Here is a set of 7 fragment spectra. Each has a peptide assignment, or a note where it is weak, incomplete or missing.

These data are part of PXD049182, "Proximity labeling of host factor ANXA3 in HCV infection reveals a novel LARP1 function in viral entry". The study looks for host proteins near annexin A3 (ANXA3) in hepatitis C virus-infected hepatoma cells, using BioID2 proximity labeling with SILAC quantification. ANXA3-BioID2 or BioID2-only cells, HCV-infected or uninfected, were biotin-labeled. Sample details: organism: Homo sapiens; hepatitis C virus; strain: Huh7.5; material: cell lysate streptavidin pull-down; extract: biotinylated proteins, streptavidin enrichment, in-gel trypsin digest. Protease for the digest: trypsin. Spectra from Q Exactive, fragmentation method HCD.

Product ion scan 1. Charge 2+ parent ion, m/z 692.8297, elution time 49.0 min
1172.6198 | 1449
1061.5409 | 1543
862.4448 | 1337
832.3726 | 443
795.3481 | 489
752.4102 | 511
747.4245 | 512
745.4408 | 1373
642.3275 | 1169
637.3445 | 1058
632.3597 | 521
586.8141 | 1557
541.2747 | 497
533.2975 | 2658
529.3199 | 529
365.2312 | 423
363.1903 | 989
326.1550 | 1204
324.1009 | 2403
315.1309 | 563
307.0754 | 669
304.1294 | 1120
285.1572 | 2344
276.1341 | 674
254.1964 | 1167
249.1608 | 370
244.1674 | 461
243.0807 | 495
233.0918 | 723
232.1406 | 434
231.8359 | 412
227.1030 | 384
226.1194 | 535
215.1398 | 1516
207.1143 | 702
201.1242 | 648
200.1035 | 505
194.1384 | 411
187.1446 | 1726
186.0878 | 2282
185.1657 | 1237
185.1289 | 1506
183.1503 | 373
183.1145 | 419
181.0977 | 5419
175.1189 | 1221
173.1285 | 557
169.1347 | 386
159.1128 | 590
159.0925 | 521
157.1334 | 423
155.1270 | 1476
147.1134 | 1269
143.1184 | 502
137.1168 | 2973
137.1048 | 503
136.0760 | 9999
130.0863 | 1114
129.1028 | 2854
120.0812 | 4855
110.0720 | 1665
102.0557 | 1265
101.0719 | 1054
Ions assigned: [(155.1270, "y1 +K[Label:13C(6)15N(2)]"), (254.1964, "y2 +V"), (529.3199, "y4 +FQ"), (747.4245, "y6 +AF"), (862.4448, "y7 +D"), (1061.5409, "y9 +AQ"), (324.1009, "b2 +YC[Carbamidomethyl]"), (137.1168, "y1-H2O"), (365.2312, "y3-NH3"), (315.1309, "internal-AQD"), (101.0719, "imm. Q"), (120.0812, "imm. F"), (136.0760, "imm. Y")]
Possible peptides: {"YC[Carbamidomethyl]AQDAFFQVK[Label:13C(6)15N(2)]": "85%", "other": "15%"}
PTMs: carbamidomethylation on C2 and a heavy SILAC label on K11 | Chemical formula: C57[13C]6H89N13[15N]2O18S

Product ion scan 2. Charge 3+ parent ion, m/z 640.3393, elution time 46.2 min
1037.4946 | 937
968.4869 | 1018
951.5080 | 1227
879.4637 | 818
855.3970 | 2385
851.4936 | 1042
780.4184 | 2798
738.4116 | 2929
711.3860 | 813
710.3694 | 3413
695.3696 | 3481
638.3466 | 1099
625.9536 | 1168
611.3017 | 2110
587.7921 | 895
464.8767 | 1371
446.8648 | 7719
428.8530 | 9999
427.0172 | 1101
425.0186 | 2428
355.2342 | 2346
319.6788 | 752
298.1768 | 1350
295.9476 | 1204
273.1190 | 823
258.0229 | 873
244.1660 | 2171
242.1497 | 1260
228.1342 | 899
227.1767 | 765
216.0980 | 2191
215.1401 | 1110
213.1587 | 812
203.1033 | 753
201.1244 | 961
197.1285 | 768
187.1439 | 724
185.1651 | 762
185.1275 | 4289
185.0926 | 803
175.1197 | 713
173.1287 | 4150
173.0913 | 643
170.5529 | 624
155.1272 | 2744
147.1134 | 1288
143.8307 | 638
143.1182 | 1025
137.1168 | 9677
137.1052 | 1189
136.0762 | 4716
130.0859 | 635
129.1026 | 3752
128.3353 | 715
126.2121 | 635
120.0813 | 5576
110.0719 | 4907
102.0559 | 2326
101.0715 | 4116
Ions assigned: [(185.1275, "y1 +R[Label:13C(6)15N(4)]"), (355.2342, "y3 +GI"), (638.3466, "y6 +PAD"), (319.6788, "y6^2+"), (695.3696, "y7 +G"), (855.3970, "y8 +C[Carbamidomethyl]"), (968.4869, "y9 +I"), (215.1401, "b2 +LT"), (611.3017, "b5 +R[Label:13C(6)15N(4)]DD"), (710.3694, "b6 +V"), (951.5080, "b8 +IQ"), (197.1285, "b2-H2O"), (187.1439, "a2"), (101.0715, "imm. Q")]
Possible peptides: {"LTR[Label:13C(6)15N(4)]DDVIQIC[Carbamidomethyl]GPADGIR[Label:13C(6)15N(4)]": "99%"}
PTMs: a heavy SILAC label on R3, carbamidomethylation on C10 and a heavy SILAC label on R17 | Chemical formula: C67[13C]12H135N17[15N]8O27S

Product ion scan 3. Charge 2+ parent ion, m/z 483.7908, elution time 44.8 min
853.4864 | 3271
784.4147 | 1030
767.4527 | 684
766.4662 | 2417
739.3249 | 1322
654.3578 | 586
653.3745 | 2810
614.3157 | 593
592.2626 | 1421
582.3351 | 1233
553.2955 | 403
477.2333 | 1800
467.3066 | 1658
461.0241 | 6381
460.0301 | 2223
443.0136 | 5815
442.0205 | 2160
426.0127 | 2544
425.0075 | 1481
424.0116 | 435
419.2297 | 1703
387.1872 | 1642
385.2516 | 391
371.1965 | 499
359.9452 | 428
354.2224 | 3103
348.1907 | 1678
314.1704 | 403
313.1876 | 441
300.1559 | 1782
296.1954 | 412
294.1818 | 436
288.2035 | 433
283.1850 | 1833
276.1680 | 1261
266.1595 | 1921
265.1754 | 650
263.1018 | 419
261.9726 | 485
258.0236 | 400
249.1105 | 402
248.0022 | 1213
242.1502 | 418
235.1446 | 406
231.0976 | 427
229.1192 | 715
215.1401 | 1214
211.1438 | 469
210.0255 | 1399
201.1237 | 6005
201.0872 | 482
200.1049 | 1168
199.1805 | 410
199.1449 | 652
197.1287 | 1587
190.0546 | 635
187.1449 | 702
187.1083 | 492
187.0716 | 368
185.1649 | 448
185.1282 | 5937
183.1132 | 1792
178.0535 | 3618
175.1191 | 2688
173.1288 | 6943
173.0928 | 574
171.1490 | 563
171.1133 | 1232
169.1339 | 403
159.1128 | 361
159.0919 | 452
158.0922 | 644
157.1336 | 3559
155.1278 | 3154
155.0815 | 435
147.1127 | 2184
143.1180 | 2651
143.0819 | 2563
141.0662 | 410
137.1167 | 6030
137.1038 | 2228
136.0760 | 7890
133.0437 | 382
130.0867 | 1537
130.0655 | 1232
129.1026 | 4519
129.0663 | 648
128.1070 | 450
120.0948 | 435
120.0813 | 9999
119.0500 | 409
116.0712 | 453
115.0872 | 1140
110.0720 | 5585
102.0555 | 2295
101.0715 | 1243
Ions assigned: [(155.1278, "y1 +K[Label:13C(6)15N(2)]"), (283.1850, "y2 +Q"), (354.2224, "y3 +A"), (467.3066, "y4 +I"), (582.3351, "y5 +D"), (653.3745, "y6 +A"), (766.4662, "y7 +L"), (853.4864, "y8 +S"), (201.1237, "b2 +IS"), (385.2516, "b4 +LA"), (137.1167, "y1-H2O"), (265.1754, "y2-H2O"), (266.1595, "y2-NH3"), (183.1132, "b2-H2O"), (296.1954, "b3-H2O"), (173.1288, "a2"), (300.1559, "internal-LAD"), (313.1876, "internal-IAQ"), (387.1872, "internal-SLAD"), (101.0715, "imm. Q")]
Possible peptides: {"ISLADIAQK[Label:13C(6)15N(2)]": "99%"}
PTMs: a heavy SILAC label on K9 | Chemical formula: C36[13C]6H75N9[15N]2O14

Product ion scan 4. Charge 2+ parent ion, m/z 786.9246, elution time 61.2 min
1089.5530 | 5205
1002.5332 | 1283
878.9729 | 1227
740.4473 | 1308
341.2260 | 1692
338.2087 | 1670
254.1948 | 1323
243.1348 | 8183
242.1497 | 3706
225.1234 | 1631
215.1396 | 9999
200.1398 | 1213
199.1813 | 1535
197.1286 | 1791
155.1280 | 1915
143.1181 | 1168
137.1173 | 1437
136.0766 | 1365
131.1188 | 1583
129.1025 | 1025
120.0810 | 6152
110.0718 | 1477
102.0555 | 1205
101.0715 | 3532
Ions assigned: [(155.1280, "y1 +K[Label:13C(6)15N(2)]"), (254.1948, "y2 +V"), (341.2260, "y3 +S"), (740.4473, "y7"), (1002.5332, "y9 +FD"), (1089.5530, "y10 +S"), (243.1348, "b2 +EL"), (137.1173, "y1-H2O"), (225.1234, "b2-H2O"), (338.2087, "b3-H2O"), (102.0555, "a1"), (215.1396, "a2"), (242.1497, "internal-LQ"), (101.0715, "imm. Q"), (120.0810, "imm. F")]
Possible peptides: {"ELLQSFDSALQSVK[Label:13C(6)15N(2)]": "99%"}
PTMs: a heavy SILAC label on K14 | Chemical formula: C63[13C]6H113N15[15N]2O24

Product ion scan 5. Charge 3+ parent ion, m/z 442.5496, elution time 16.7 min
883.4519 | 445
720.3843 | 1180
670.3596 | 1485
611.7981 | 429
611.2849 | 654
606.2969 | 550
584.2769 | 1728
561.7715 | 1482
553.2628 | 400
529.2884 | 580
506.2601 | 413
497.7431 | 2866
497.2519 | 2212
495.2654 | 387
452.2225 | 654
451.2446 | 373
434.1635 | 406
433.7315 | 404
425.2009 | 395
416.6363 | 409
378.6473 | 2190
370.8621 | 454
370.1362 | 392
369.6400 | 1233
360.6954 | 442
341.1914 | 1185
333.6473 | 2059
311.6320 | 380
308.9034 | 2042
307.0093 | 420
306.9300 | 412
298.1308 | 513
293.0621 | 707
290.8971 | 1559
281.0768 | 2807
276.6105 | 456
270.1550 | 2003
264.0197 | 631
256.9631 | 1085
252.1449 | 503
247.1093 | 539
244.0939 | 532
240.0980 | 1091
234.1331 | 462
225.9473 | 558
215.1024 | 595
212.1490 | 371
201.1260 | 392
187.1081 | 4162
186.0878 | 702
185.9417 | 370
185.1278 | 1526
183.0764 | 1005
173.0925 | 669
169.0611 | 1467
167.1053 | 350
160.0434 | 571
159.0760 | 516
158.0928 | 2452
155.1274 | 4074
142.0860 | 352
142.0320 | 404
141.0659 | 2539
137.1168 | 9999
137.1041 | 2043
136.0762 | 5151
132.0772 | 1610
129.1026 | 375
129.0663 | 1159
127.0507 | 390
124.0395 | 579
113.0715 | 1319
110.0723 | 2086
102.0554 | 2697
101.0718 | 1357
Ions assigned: [(155.1274, "y1 +K[Label:13C(6)15N(2)]"), (270.1550, "y2 +D"), (341.1914, "y3 +A"), (584.2769, "y5 +DQ"), (720.3843, "y6 +K[Label:13C(6)15N(2)]"), (360.6954, "y6^2+"), (883.4519, "y7 +Y"), (506.2601, "y8^2+ +Q"), (606.2969, "y10^2+ +AE"), (186.0878, "b2 +NA"), (137.1168, "y1-H2O"), (252.1449, "y2-H2O"), (451.2446, "y4-H2O"), (452.2225, "y4-NH3"), (497.2519, "y8-H2O^2+"), (497.7431, "y8-NH3^2+"), (561.7715, "y9-H2O^2+"), (169.0611, "b2-NH3"), (158.0928, "a2"), (101.0718, "imm. Q"), (102.0554, "imm. E"), (136.0762, "imm. Y")]
Possible peptides: {"NAEQYK[Label:13C(6)15N(2)]DQADK[Label:13C(6)15N(2)]": "99%"}
PTMs: a heavy SILAC label on K6 and a heavy SILAC label on K11 | Chemical formula: C42[13C]12H84N12[15N]4O22

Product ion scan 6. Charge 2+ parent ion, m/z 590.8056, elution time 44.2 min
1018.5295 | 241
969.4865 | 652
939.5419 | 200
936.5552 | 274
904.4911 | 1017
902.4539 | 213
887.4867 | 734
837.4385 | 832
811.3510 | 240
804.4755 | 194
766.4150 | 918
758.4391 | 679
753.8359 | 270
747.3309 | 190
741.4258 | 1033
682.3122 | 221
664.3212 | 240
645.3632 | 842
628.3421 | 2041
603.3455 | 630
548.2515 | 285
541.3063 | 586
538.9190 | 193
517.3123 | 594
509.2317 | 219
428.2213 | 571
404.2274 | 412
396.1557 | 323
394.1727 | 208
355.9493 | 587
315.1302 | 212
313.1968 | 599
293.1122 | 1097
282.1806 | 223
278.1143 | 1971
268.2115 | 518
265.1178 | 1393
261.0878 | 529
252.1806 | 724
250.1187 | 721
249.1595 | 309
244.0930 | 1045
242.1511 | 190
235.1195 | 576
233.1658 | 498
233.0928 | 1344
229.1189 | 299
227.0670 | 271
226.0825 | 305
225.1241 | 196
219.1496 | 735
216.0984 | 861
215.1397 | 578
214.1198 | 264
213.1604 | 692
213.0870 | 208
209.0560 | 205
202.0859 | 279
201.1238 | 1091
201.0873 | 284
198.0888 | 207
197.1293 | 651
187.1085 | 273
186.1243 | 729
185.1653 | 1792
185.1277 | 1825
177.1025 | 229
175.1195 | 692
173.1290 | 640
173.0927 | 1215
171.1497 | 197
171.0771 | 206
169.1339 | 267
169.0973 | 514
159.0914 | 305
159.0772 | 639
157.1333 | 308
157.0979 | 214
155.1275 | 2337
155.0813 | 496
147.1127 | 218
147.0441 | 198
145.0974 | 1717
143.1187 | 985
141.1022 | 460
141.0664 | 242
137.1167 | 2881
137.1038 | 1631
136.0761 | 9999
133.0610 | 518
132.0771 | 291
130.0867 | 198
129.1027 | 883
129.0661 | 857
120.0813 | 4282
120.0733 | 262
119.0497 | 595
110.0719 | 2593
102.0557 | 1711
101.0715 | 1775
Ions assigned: [(175.1195, "y1 +R"), (404.2274, "y4 +TAG"), (517.3123, "y5 +I"), (645.3632, "y6 +Q"), (758.4391, "y7 +L"), (887.4867, "y8 +E"), (293.1122, "b2 +YE"), (628.3421, "y6-NH3"), (741.4258, "y7-NH3"), (265.1178, "a2"), (101.0715, "imm. Q"), (102.0557, "imm. E"), (136.0761, "imm. Y")]
Possible peptides: {"YEELQITAGR isolated at M+1": "75%", "other": "25%"}

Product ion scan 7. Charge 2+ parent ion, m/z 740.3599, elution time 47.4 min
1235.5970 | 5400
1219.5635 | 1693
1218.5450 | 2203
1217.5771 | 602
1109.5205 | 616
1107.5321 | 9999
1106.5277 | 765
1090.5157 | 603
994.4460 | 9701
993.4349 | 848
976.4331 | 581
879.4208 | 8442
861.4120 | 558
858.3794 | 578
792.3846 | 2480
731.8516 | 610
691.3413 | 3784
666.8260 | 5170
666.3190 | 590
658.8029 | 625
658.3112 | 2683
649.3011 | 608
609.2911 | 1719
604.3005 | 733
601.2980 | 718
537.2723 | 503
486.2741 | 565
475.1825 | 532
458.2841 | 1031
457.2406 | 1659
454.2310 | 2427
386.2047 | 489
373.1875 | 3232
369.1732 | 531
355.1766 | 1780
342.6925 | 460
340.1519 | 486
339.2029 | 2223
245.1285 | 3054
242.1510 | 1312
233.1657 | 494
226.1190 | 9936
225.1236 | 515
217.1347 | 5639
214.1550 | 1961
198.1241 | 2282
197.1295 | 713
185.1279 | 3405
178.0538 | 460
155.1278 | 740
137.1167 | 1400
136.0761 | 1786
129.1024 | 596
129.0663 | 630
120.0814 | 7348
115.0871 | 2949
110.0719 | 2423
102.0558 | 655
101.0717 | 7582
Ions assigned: [(185.1279, "y1 +R[Label:13C(6)15N(4)]"), (386.2047, "y3 +NS"), (457.2406, "y4 +A"), (691.3413, "y6 +SF"), (792.3846, "y7 +T"), (879.4208, "y8 +S"), (994.4460, "y9 +D"), (1107.5321, "y10 +L"), (1235.5970, "y11 +Q"), (666.8260, "y12^2+ +P"), (245.1285, "b2 +FP"), (373.1875, "b3 +Q"), (486.2741, "b4 +L"), (601.2980, "b5 +D"), (369.1732, "y3-NH3"), (861.4120, "y8-H2O"), (976.4331, "y9-H2O"), (1090.5157, "y10-NH3"), (1217.5771, "y11-H2O"), (609.2911, "y11-H2O^2+"), (658.3112, "y12-NH3^2+"), (355.1766, "b3-H2O"), (217.1347, "a2"), (731.8516, "parent-NH3^2+"), (198.1241, "internal-PQ-CO"), (214.1550, "internal-QL-CO"), (226.1190, "internal-PQ"), (242.1510, "internal-QL"), (339.2029, "internal-PQL"), (454.2310, "internal-PQLD"), (101.0717, "imm. Q"), (120.0814, "imm. F")]
Possible peptides: {"FPQLDSTSFANSR[Label:13C(6)15N(4)]": "99%"}
PTMs: a heavy SILAC label on R13 | Chemical formula: C58[13C]6H96N14[15N]4O22